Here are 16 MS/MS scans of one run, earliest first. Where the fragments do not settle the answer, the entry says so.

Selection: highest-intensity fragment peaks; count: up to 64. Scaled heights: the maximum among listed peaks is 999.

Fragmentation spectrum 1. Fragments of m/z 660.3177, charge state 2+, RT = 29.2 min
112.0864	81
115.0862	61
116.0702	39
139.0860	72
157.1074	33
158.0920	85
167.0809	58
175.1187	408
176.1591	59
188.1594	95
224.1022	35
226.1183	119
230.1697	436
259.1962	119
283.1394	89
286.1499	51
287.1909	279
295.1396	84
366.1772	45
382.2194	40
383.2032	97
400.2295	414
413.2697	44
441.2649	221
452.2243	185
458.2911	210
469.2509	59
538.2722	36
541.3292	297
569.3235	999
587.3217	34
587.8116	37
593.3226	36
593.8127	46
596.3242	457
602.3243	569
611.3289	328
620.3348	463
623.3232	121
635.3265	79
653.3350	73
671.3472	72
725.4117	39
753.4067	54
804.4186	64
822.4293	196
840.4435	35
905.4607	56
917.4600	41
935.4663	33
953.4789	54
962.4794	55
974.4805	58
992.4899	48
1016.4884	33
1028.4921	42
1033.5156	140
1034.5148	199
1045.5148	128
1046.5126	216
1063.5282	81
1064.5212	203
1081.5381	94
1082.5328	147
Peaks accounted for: y1 = 175.1187, y3 = 400.2295, b1 = 287.1909, b3 = 441.2649, b4 = 569.3235, b6 = 753.4067, y1-18 = 157.1074, y1-17 = 158.0920, y2-17 = 286.1499, y3-18 = 382.2194, y3-17 = 383.2032, y4-98 = 469.2509, y6-98 = 653.3350, y9-98 = 935.4663, b7-98 = 822.4293, a1 = 259.1962, a3 = 413.2697, a4 = 541.3292, a6 = 725.4117, prec-98^2 = 611.3289, int PGQ = 283.1394, imm. R-17 = 112.0864, cleaved tag = 230.1697
First choice: (tmt)-GPGQPSS(ph)PQR
Posterior probability: 0.99
Precursor mass error: -1.9 ppm
Source protein: CD2 antigen cytoplasmic tail-binding protein 2 (CD2BP2, O95400)
Residues: 189-198

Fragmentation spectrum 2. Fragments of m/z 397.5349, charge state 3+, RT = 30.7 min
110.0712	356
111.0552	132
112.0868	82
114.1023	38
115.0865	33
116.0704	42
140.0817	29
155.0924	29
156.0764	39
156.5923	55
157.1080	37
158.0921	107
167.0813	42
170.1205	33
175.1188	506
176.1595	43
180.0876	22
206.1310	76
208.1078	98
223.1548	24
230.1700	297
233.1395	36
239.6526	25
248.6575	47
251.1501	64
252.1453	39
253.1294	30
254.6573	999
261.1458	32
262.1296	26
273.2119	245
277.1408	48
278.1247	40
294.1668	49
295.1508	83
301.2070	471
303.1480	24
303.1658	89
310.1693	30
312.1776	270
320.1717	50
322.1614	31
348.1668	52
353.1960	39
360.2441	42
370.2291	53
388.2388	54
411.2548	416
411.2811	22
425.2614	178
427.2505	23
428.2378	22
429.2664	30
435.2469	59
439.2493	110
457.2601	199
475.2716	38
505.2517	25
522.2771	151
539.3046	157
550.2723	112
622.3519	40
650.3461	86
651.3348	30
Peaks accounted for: y1 = 175.1188, y2 = 312.1776, y2^2 = 156.5923, y3 = 425.2614, y4 = 539.3046, b1 = 301.2070, b2 = 388.2388, y1-18 = 157.1080, y1-17 = 158.0921, y2-18 = 294.1668, y2-17 = 295.1508, y4-17 = 522.2771, y5-17^2 = 310.1693, y6-98^2 = 353.1960, b2-18 = 370.2291, b3-98 = 457.2601, a1 = 273.2119, a2 = 360.2441, int LH-28 = 223.1548, int LH = 251.1501, imm. H = 110.0712, imm. R-17 = 112.0868, cleaved tag = 230.1700
First choice: (tmt)-ASS(ph)PNLHR
Posterior probability: 0.98
Precursor mass error: +1.8 ppm
Source protein: Serine/threonine-protein kinase Nek3 (NEK3, P51956)
Residues: 353-360

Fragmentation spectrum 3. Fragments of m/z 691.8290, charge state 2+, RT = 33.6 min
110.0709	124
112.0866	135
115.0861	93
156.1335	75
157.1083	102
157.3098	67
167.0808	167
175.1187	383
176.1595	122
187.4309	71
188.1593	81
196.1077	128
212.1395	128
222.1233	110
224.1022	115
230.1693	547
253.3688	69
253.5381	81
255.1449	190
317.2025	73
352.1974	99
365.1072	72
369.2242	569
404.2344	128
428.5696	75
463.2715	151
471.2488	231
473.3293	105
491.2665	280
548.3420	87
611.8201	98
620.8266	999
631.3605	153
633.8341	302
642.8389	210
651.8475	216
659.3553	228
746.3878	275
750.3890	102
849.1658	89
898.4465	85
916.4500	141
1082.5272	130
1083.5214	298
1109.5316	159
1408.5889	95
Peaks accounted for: y1 = 175.1187, y3 = 369.2242, b1 = 317.2025, b2 = 404.2344, b3 = 491.2665, b5 = 659.3553, b6 = 746.3878, y1-18 = 157.1083, y2-17 = 255.1449, y3-17 = 352.1974, b8-98 = 916.4500, a3 = 463.2715, a5 = 631.3605, prec-98^2 = 642.8389, imm. R-17 = 112.0866, cleaved tag = 230.1693
First choice: (tmt)-SSSPASTS(ph)PPR
Posterior probability: 0.95
Precursor mass error: -0.5 ppm
Source protein: T-complex protein 11-like protein 2 (TCP11L2, Q8N4U5)
Residues: 48-58

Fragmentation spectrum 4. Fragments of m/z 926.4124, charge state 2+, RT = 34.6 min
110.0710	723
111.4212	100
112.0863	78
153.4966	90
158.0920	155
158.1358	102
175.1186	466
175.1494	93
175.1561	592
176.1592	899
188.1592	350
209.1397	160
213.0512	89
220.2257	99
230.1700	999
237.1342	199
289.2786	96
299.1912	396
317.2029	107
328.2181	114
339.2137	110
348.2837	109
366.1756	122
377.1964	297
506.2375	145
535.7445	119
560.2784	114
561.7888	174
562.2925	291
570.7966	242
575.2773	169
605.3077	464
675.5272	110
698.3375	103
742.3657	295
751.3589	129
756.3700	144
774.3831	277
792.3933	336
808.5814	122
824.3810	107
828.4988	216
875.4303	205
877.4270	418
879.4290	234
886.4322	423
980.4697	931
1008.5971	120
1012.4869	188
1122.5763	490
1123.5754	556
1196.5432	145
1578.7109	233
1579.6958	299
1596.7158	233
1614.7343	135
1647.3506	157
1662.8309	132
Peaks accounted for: y1 = 175.1186, y3 = 377.1964, y4 = 506.2375, y5 = 605.3077, y6 = 742.3657, y7 = 879.4290, y8 = 980.4697, y10 = 1196.5432, b1 = 317.2029, y1-17 = 158.0920, b6-98 = 774.3831, b7-98 = 875.4303, b8-98 = 1012.4869, b9-98^2 = 575.2773, prec-98^2 = 877.4270, int HVE = 366.1756, imm. H = 110.0710, imm. R-17 = 112.0863, cleaved tag = 230.1700
First choice: (tmt)-ST(ph)SATDTHHVEMAR
Posterior probability: 0.35
Other contenders: (tmt)-S(ph)TSATDTHHVEMAR (confidence 0.30); (tmt)-STS(ph)ATDTHHVEMAR (confidence 0.25)
Source protein: Branched-chain alpha-ketoacid dehydrogenase kinase (BCKDK, O14874)
Residues: 31-44

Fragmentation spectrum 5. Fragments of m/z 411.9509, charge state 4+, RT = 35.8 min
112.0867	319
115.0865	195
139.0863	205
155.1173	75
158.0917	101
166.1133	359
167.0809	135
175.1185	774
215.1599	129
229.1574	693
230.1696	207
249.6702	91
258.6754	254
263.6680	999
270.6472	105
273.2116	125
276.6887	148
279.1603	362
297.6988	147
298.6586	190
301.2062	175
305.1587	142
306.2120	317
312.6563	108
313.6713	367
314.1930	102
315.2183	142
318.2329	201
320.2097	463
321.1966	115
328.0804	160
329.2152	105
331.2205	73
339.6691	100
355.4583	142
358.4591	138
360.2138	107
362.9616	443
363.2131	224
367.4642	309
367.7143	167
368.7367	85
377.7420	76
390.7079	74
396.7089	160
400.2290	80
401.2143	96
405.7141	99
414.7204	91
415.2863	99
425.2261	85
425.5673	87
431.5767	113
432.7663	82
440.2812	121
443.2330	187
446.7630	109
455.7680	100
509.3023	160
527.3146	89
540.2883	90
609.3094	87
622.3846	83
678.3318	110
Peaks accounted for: y1 = 175.1185, y2 = 331.2205, y2^2 = 166.1133, y4^2 = 279.1603, b1 = 301.2062, b2^2 = 229.1574, b3^2 = 312.6563, y1-17 = 158.0917, y2-17 = 314.1930, y3-17 = 443.2330, y4-17 = 540.2883, y4-17^2 = 270.6472, y5-98^2 = 313.6713, y7-98^2 = 405.7141, b2-17 = 440.2812, b3-98^2 = 263.6680, b4-98^2 = 320.2097, b5-98^2 = 368.7367, a1 = 273.2116, imm. R-17 = 112.0867, cleaved tag = 230.1696
First choice: (tmt)-ARS(ph)LPSS(ph)PERR
Posterior probability: 0.95
Precursor mass error: -0.2 ppm
Source protein: Protein phosphatase 1 regulatory subunit 3D (PPP1R3D, O95685)
Residues: 72-82

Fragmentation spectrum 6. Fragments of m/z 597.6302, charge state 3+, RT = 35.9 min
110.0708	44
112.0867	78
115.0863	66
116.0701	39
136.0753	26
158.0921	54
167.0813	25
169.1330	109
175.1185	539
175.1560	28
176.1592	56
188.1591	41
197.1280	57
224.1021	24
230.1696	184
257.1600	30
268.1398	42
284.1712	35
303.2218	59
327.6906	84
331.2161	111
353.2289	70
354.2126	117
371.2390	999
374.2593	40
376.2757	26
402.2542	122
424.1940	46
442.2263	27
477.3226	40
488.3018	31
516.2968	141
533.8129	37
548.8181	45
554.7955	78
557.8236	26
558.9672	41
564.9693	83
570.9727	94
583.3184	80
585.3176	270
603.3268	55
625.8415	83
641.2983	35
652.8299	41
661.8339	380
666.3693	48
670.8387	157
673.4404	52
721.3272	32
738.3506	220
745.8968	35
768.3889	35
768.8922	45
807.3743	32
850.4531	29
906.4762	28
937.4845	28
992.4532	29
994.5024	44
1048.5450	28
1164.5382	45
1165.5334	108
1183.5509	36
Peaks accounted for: y1 = 175.1185, y3 = 371.2390, y5 = 583.3184, y11^2 = 554.7955, b1 = 331.2161, b2 = 402.2542, b3 = 516.2968, y1-17 = 158.0921, y2-17 = 257.1600, y3-18 = 353.2289, y3-17 = 354.2126, y8-17 = 850.4531, y9-17 = 937.4845, y10-17 = 994.5024, b4-98 = 585.3176, b12-98^2 = 661.8339, a1 = 303.2218, a2 = 374.2593, a3 = 488.3018, prec-98^3 = 564.9693, int PV-28 = 169.1330, int PV = 197.1280, imm. R-17 = 112.0867, cleaved tag = 230.1696
First choice: (tmt)-TANS(ph)PGSGARPDPVR
Posterior probability: 0.99
Precursor mass error: +0.7 ppm
Source protein: Probable ATP-dependent RNA helicase DDX10 (DDX10, Q13206)
Residues: 4-18

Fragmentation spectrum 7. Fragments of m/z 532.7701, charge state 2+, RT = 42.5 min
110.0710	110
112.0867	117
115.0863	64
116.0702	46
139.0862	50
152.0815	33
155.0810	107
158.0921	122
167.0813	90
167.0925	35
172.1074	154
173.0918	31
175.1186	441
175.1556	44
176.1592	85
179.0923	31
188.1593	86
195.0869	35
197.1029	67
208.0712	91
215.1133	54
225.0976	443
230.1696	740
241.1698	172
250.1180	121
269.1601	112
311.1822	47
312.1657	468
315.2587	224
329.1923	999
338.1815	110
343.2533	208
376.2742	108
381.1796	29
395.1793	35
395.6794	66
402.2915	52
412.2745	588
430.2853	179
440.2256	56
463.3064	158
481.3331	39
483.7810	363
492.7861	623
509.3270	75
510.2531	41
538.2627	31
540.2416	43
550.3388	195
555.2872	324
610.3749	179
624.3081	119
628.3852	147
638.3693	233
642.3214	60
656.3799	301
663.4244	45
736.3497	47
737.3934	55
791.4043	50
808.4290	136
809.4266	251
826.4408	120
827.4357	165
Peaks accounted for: y1 = 175.1186, y3 = 329.1923, y5 = 555.2872, b1 = 343.2533, b2 = 510.2531, b4 = 736.3497, y1-17 = 158.0921, y2-17 = 215.1133, y3-18 = 311.1822, y3-17 = 312.1657, y4-18 = 440.2256, y5-17 = 538.2627, y6-98 = 624.3081, b2-98 = 412.2745, b3-98 = 509.3270, b4-98 = 638.3693, a1 = 315.2587, prec-98^2 = 483.7810, int PG = 155.0810, imm. R-17 = 112.0867, cleaved tag = 230.1696
First choice: (tmt)-LS(ph)PEPGR
Posterior probability: 0.99
Precursor mass error: -0.9 ppm
Source protein: Box C/D snoRNA protein 1 (ZNHIT6, Q9NWK9)
Residues: 24-30

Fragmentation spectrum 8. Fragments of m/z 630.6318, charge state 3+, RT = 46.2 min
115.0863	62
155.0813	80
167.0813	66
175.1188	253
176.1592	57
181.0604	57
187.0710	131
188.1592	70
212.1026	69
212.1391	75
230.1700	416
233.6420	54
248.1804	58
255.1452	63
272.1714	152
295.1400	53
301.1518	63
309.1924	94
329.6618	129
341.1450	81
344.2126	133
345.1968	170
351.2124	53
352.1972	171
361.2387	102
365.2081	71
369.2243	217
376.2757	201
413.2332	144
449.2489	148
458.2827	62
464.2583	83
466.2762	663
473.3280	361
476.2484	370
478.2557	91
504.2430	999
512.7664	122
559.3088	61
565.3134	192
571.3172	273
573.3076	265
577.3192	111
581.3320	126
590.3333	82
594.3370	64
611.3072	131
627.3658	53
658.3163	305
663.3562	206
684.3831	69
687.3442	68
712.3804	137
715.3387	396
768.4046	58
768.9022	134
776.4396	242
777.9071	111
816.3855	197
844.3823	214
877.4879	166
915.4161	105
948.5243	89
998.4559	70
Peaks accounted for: y1 = 175.1188, y2 = 272.1714, y3 = 369.2243, y4 = 466.2762, y4^2 = 233.6420, y5 = 594.3370, b2 = 344.2126, b3 = 504.2430, b5 = 658.3163, b6 = 715.3387, b7 = 844.3823, b8 = 915.4161, y2-17 = 255.1452, y3-18 = 351.2124, y3-17 = 352.1972, y4-17 = 449.2489, y6-98 = 663.3562, y7-98 = 776.4396, y8-98 = 877.4879, y9-98 = 948.5243, b9-18 = 998.4559, a3 = 476.2484, a6 = 687.3442, a7 = 816.3855, int PG = 155.0813, int GE = 187.0710, int PGG = 212.1026, int PGGE = 341.1450, cleaved tag = 230.1700
First choice: (tmt)-GGC(cam)PGGEATLS(ph)QPPPR
Posterior probability: 0.99
Precursor mass error: +1.6 ppm
Source protein: Transcription factor BTF3 (BTF3, P20290)
Residues: 20-35

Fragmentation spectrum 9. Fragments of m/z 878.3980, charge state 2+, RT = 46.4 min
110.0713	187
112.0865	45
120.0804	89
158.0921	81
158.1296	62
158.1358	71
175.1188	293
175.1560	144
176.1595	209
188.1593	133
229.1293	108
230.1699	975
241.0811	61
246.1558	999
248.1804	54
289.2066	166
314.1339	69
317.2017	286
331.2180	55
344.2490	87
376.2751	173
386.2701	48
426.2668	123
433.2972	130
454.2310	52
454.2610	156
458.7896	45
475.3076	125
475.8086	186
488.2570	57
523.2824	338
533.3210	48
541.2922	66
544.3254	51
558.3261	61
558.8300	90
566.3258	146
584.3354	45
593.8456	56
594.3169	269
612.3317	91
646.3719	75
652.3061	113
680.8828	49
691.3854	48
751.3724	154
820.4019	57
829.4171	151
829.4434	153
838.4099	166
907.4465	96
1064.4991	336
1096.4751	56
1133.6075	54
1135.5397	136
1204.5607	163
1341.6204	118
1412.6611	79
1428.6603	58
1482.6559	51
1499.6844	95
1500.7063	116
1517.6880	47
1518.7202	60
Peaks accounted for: y1 = 175.1188, y2 = 246.1558, y6 = 652.3061, y7 = 751.3724, y10 = 1064.4991, y11 = 1135.5397, b1 = 317.2017, b2 = 454.2610, y1-17 = 158.0921, y2-17 = 229.1293, y12-98 = 1204.5607, y13-98 = 1341.6204, b3-98 = 523.2824, b4-98 = 594.3169, b7-98 = 907.4465, b7-98^2 = 454.2310, b12-98 = 1412.6611, a1 = 289.2066, a2 = 426.2668, prec-98^2 = 829.4171, int PSE = 314.1339, imm. H = 110.0713, imm. R-17 = 112.0865, imm. F = 120.0804, cleaved tag = 230.1699
First choice: (tmt)-SHS(ph)APSEVGFSDAR
Posterior probability: 0.90
Other contenders: (tmt)-SHSAPS(ph)EVGFSDAR (confidence 0.10)
Precursor mass error: -0.8 ppm
Source protein: Leucine zipper protein 1 (LUZP1, Q86V48)
Residues: 903-916

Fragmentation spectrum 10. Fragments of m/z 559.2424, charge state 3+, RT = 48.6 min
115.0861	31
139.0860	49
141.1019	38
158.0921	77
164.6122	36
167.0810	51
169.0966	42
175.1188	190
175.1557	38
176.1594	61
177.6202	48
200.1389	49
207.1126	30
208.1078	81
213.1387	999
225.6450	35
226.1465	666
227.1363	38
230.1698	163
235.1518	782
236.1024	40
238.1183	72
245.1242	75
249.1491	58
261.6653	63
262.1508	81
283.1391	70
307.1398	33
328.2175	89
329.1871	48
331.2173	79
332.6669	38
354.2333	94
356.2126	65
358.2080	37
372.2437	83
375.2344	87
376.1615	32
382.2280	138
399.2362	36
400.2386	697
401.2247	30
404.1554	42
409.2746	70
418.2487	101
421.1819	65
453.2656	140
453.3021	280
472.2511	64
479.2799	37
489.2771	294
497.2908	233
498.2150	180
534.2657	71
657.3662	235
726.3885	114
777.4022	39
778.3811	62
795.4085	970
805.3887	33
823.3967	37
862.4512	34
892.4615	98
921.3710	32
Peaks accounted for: y1 = 175.1188, y2 = 262.1508, y3 = 375.2344, y4 = 489.2771, y6 = 657.3662, y6^2 = 329.1871, b1 = 331.2173, b2 = 498.2150, y1-17 = 158.0921, y2-17 = 245.1242, y3-17 = 358.2080, y4-17 = 472.2511, y7-98 = 726.3885, b2-98 = 400.2386, b3-98 = 497.2908, b6-98 = 921.3710, int PAN = 283.1391, cleaved tag = 230.1698
First choice: (tmt)-TS(ph)PPC(cam)S(ph)PANLSR
Posterior probability: 0.99
Precursor mass error: +0.8 ppm
Source protein: Choline-phosphate cytidylyltransferase A (PCYT1A, P49585)
Residues: 342-353

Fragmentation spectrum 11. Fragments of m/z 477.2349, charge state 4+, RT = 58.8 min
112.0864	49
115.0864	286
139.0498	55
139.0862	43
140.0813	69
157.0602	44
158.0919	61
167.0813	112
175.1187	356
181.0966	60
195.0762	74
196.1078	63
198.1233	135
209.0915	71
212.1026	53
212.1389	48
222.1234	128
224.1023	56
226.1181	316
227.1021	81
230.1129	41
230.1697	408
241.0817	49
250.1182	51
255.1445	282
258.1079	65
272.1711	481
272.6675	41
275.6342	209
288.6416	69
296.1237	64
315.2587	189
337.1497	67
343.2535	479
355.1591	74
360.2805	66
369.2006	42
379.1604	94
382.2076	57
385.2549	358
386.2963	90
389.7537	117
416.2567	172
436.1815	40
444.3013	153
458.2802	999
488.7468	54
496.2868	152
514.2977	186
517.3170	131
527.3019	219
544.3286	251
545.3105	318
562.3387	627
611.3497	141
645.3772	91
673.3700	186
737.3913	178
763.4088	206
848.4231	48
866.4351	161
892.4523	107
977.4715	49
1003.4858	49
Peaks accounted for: y1 = 175.1187, y2 = 272.1711, y3 = 385.2549, y4 = 514.2977, y5 = 611.3497, b1 = 343.2535, b2 = 458.2802, b3 = 545.3105, b4 = 673.3700, y1-17 = 158.0919, y2-17 = 255.1445, y4-18 = 496.2868, b3-18 = 527.3019, a1 = 315.2587, a3 = 517.3170, a4 = 645.3772, int QP-28 = 198.1233, int PE-18 = 209.0915, int QP = 226.1181, int PE = 227.1021, int QE-28 = 230.1129, int QE = 258.1079, int PQE-18 = 337.1497, int PQE = 355.1591, imm. R-17 = 112.0864, cleaved tag = 230.1697
First choice: (tmt)-LDSQPQETS(ph)PELPR
Posterior probability: 0.80
Other contenders: (tmt)-LDSQPQET(ph)SPELPR (confidence 0.20)
Source protein: TRAF-type zinc finger domain-containing protein 1 (TRAFD1, O14545)
Residues: 407-420

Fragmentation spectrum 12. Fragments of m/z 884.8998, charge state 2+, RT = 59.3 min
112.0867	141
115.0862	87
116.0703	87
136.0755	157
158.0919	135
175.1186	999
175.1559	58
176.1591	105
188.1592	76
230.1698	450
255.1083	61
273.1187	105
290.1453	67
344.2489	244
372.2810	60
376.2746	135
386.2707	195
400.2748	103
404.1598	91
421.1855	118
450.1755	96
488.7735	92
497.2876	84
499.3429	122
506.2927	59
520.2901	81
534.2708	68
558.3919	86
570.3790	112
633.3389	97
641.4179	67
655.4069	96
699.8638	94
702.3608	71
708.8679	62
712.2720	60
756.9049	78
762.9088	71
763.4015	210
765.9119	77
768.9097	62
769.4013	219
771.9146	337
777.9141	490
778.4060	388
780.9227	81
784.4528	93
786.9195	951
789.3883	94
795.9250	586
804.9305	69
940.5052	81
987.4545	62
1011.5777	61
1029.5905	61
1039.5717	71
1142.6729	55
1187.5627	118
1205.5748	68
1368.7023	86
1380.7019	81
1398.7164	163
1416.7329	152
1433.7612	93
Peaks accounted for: y1 = 175.1186, y2 = 290.1453, y3 = 421.1855, y4 = 534.2708, y5 = 633.3389, b1 = 386.2707, y1-17 = 158.0919, y2-17 = 273.1187, y3-17 = 404.1598, y6-98 = 702.3608, y7-98 = 789.3883, b4-98 = 655.4069, b5-98 = 784.4528, a3 = 558.3919, imm. R-17 = 112.0867, cleaved tag = 230.1698
First choice: (tmt)-RSLS(ph)ESS(ph)VIMDR
Posterior probability: 0.45
Other contenders: (tmt)-RS(ph)LSESS(ph)VIMDR (confidence 0.40); (tmt)-RSLS(ph)ES(ph)SVIMDR (confidence 0.05)
Source protein: Zinc finger protein 106 (ZNF106, Q9H2Y7)
Residues: 858-869

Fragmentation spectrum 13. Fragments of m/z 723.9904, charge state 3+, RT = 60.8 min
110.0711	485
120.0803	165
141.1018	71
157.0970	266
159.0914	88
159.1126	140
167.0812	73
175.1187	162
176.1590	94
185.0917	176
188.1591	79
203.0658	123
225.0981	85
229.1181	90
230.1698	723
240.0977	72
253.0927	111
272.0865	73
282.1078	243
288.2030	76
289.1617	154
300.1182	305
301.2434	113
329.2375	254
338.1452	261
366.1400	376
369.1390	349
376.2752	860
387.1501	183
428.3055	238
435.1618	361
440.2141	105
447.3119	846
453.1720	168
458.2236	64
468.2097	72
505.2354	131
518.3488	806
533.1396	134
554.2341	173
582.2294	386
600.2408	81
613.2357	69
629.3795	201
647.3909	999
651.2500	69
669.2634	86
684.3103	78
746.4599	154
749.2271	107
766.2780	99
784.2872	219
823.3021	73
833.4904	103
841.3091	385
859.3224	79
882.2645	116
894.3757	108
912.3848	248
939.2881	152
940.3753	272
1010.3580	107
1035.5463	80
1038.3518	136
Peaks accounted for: y1 = 376.2752, y2 = 447.3119, y3 = 518.3488, y4 = 647.3909, y5 = 746.4599, y6 = 833.4904, y8 = 1035.5463, b3 = 366.1400, b4 = 453.1720, b5 = 600.2408, b7 = 882.2645, b8 = 939.2881, b9 = 1038.3518, y4-18 = 629.3795, b4-18 = 435.1618, b5-18 = 582.2294, b6-98 = 669.2634, b6-18 = 749.2271, b7-98 = 784.2872, b8-98 = 841.3091, b9-98 = 940.3753, a3 = 338.1452, a9 = 1010.3580, int GV = 157.0970, int PS-18 = 167.0812, int PS = 185.0917, int SD = 203.0658, int HS = 225.0981, int VE = 229.1181, int DH = 253.0927, int PSD-18 = 282.1078, int PSD = 300.1182, int PSDS = 387.1501, imm. H = 110.0711, imm. F = 120.0803, cleaved tag = 230.1698
First choice: (ac)-ADHSFS(ph)DGVPSDSVEAAK(tmt)
Posterior probability: 0.85
Other contenders: (ac)-ADHS(ph)FSDGVPSDSVEAAK(tmt) (confidence 0.15)
Precursor mass error: +1.3 ppm
Source protein: Nucleosome assembly protein 1-like 4 (NAP1L4, Q99733)
Residues: 2-19

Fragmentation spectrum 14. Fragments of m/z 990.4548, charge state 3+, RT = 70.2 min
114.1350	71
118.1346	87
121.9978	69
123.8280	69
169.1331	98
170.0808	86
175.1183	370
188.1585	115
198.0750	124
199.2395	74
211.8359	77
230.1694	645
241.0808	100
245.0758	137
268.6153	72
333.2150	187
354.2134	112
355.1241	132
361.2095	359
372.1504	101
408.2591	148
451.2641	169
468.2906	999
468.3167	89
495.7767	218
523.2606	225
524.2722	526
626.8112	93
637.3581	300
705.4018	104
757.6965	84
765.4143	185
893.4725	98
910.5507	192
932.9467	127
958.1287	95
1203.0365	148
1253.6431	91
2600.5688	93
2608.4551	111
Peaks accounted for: y1 = 175.1183, y4 = 468.2906, b1 = 361.2095, b2 = 524.2722, b3 = 637.3581, b4 = 765.4143, b5 = 893.4725, y3-17 = 354.2134, y4-17 = 451.2641, y7-98 = 705.4018, y9-98^2 = 495.7767, a1 = 333.2150, int DE = 245.0758, int QQD = 372.1504, cleaved tag = 230.1694
First choice: (tmt)-MYLQQDELEEEEDERGPT(ph)PPVR
Posterior probability: 0.90
Precursor mass error: +2.1 ppm
Source protein: Roundabout homolog 1 (ROBO1, Q9Y6N7)
Residues: 1223-1244

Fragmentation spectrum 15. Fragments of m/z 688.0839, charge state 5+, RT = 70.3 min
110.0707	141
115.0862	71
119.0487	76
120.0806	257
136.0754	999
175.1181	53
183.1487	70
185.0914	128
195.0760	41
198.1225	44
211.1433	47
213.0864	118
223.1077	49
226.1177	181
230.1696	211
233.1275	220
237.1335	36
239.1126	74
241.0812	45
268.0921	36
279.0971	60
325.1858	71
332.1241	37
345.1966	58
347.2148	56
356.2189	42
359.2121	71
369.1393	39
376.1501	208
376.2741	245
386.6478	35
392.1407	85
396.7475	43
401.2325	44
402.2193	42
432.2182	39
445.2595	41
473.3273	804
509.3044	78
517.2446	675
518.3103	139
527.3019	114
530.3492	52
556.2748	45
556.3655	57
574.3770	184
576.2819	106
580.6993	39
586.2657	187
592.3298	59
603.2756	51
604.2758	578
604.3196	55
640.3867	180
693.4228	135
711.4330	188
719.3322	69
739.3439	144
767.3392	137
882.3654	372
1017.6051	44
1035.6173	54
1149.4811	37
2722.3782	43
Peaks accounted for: y1 = 376.2741, y2 = 473.3273, y3 = 574.3770, y4 = 711.4330, y4^2 = 356.2189, y7 = 1035.6173, y7^2 = 518.3103, b1 = 345.1966, b2 = 402.2193, b3 = 517.2446, b4 = 604.2758, b5 = 767.3392, b6 = 882.3654, y3-18 = 556.3655, y4-18 = 693.4228, y4-18^2 = 347.2148, y5-18^2 = 396.7475, y7-18 = 1017.6051, y7-18^2 = 509.3044, b4-18 = 586.2657, a4 = 576.2819, a5 = 739.3439, int DP-28 = 185.0914, int PQ-28 = 198.1225, int DP = 213.0864, int PQ = 226.1177, int VH = 237.1335, int HT = 239.1126, int YD = 279.0971, int PQV = 325.1858, int YDP = 376.1501, imm. H = 110.0707, imm. F = 120.0806, imm. Y = 136.0754, cleaved tag = 230.1696
First choice: (tmt)-DGDSYDPYDFS(ph)DT(ph)EEEM(ox)PQVHTPK(tmt)
Posterior probability: 0.35
Other contenders: (tmt)-DGDSYDPY(ph)DFS(ph)DTEEEM(ox)PQVHTPK(tmt) (confidence 0.35); (tmt)-DGDSYDPY(ph)DFSDT(ph)EEEM(ox)PQVHTPK(tmt) (confidence 0.20)
Source protein: DNA replication licensing factor MCM3 (MCM3, P25205)
Residues: 701-724

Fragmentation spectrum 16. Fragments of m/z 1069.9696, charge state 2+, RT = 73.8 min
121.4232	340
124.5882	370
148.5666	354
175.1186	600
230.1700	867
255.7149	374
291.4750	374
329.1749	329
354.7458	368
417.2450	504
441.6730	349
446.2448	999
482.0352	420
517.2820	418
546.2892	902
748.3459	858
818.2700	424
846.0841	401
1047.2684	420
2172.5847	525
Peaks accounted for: y1 = 175.1186, y3 = 417.2450, y4 = 546.2892, y6 = 748.3459, b2 = 446.2448, b3 = 517.2820, cleaved tag = 230.1700
First choice: (tmt)-TDASS(ph)ASSFLDSDELER
Posterior probability: 0.35
Other contenders: (tmt)-TDAS(ph)SASSFLDSDELER (confidence 0.30); (tmt)-TDASSAS(ph)SFLDSDELER (confidence 0.15); (tmt)-TDASSASS(ph)FLDSDELER (confidence 0.10)
Source protein: RNA-binding protein 39 (RBM39, Q14498)
Residues: 330-346

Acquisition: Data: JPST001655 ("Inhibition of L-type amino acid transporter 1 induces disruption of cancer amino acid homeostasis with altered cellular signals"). The sample was obtained from Homo sapiens. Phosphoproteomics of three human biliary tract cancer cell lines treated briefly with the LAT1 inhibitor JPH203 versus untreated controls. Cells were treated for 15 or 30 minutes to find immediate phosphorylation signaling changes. Recorded for this sample: material: biliary tract cancer cells; strain: KKU-100; time: 30 min; extract: Fe(III)-IMAC phosphopeptide enrichment. Peptides were generated by digestion with trypsin. Measured on Q Exactive.